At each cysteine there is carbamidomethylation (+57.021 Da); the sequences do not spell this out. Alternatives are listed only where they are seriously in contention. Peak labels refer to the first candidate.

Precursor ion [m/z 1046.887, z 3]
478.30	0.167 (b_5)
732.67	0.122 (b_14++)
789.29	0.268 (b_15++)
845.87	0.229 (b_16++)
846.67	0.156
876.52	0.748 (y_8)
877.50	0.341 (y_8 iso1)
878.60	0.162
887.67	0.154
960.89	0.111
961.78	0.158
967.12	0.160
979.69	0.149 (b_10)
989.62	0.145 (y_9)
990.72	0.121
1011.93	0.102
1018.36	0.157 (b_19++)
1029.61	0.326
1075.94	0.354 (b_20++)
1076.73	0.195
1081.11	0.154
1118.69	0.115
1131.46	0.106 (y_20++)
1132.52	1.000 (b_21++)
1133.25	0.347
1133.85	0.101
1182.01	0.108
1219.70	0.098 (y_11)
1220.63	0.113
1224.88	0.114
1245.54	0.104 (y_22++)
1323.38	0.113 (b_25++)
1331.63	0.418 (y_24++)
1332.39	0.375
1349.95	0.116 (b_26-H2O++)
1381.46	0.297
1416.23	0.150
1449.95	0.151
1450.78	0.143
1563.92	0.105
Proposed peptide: AGIHVTAEVTPHHLLLTEDDIPGNNAIYK
Reliability: fairly high
Modified residues: none; Theoretical neutral mass: 3137.6146 Da; Bond coverage: 12 of 28; Taxon: Staphylococcus aureus

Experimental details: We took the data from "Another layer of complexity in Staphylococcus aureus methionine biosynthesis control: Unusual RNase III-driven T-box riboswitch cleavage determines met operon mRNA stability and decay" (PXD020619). Material from Staphylococcus aureus subsp. aureus str. Newman was analysed. Conditions of this sample: strain: Newman; material: cells; medium: chemically defined medium without methionine; treatment: methionine addition after methionine deprivation; dose: 10 mM methionine; time: 60 min after methionine addition; method: Orbitrap Elite, label-free. The protein sample was treated with trypsin for digestion. MS/MS fragmentation: CID. Expect fragment mass errors of up to 0.5 m/z.